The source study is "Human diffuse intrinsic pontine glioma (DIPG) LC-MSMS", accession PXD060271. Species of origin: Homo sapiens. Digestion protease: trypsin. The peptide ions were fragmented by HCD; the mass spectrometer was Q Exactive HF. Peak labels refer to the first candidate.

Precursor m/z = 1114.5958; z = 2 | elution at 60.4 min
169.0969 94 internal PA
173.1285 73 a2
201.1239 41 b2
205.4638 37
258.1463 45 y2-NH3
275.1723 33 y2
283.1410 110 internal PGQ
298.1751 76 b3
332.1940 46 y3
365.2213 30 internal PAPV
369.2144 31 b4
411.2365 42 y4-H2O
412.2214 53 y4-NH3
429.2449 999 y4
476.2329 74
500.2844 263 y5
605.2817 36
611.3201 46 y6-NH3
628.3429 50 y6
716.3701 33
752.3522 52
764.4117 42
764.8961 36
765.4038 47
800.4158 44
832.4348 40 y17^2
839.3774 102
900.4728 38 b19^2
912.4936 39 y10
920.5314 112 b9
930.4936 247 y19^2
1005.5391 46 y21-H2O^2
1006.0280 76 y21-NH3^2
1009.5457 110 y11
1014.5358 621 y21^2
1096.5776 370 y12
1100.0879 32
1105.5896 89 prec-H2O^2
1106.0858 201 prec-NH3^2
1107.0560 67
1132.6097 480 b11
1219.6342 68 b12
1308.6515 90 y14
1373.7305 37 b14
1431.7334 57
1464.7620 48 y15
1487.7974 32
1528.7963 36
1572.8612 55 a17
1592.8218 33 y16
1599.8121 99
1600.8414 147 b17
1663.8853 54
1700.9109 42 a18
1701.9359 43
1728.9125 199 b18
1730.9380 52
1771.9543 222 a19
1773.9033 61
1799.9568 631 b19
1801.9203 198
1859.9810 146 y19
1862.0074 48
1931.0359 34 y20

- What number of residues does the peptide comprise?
  Residue count: 23.

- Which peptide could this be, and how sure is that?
  SLPAPVAQRPDSPGGGLQAPGQK (99%)

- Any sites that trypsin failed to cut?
  None present.

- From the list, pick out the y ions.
  y2, y3, y4, y5, y6, y10, y11, y12, y14, y15, y16, y17, y19, y20 and y21.

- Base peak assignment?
  mz=429.2449; ion=y4; description=the last 4 residues (PGQK), charge 1+

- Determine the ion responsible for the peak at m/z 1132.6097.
  m/z 1132.6097 corresponds to b11, i.e. the first 11 residues (SLPAPVAQRPD), charge 1+.